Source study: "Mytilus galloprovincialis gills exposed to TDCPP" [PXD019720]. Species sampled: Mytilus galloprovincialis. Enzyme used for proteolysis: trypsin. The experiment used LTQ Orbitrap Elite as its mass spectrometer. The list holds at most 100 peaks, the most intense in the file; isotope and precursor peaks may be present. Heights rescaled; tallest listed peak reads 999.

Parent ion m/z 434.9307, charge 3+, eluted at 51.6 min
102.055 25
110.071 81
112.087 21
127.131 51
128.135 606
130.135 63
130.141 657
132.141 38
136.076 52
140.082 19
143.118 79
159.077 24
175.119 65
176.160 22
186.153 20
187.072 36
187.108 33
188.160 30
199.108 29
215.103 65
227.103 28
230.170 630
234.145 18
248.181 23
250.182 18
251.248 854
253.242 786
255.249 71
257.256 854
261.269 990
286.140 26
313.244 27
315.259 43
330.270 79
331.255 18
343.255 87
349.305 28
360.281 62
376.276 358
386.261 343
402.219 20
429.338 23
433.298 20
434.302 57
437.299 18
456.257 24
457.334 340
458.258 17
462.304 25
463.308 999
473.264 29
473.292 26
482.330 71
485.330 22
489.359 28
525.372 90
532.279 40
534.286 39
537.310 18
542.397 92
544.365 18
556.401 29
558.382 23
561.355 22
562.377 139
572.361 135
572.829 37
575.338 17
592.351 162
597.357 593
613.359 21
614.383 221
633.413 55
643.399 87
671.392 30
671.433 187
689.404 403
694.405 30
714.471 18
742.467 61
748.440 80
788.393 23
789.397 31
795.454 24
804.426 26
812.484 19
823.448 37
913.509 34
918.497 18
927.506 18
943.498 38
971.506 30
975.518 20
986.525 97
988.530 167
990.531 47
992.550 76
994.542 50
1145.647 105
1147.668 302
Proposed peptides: {"(+229.16)-LRDPESK(+229.16)": 0.99}
Modifications: a TMT 6/10/11-plex tag on the N-terminus and a TMT 6/10/11-plex tag on K7
Formula: C51[13C]8H101N13[15N]2O17
Precursor mass error: -0.5 ppm
Matched intensity: 40%
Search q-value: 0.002
Measured neutral mass: 1301.770 Da
Order not fixed by the main ion series: none
Peak identities: 102.06 is imm(E), 112.09 is imm(R-NH3), 127.13 is reporter ion, 128.14 is reporter ion, 130.14 is reporter ion, 130.14 is reporter ion, 230.17 is tag ion, 250.18 is b2 2+, 315.26 is a1, 343.26 is b1, 376.28 is y1, 463.31 is y2, 482.33 is b2-NH3, 592.35 is y3, 597.36 is b3-NH3, 614.38 is b3, 671.39 is y4-H2O, 689.40 is y4, 694.41 is b4-NH3, 804.43 is y5, 823.45 is b5-NH3, 927.51 is b6, 943.50 is y6-NH3